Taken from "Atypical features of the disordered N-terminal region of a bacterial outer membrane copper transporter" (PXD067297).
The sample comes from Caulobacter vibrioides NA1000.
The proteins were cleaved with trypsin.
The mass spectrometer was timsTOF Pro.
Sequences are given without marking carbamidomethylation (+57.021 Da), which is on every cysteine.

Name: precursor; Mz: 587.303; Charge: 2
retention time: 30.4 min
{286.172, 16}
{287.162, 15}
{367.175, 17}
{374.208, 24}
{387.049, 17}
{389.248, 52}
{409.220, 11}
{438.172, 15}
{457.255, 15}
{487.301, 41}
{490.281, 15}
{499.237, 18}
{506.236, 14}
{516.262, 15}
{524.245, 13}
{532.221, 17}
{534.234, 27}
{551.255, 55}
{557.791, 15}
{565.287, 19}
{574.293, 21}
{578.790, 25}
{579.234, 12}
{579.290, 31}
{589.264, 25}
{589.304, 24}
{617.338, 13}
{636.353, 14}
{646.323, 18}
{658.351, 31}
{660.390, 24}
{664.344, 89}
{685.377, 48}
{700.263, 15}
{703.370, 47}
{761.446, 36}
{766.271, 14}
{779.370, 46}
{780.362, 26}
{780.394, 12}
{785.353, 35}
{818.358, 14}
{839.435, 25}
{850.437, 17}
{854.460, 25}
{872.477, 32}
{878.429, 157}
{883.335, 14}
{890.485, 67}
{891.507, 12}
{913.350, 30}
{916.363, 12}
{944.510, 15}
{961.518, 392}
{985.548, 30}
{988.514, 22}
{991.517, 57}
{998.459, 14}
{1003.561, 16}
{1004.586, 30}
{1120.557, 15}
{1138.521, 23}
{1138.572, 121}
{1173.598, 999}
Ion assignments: -
Top candidate: unknown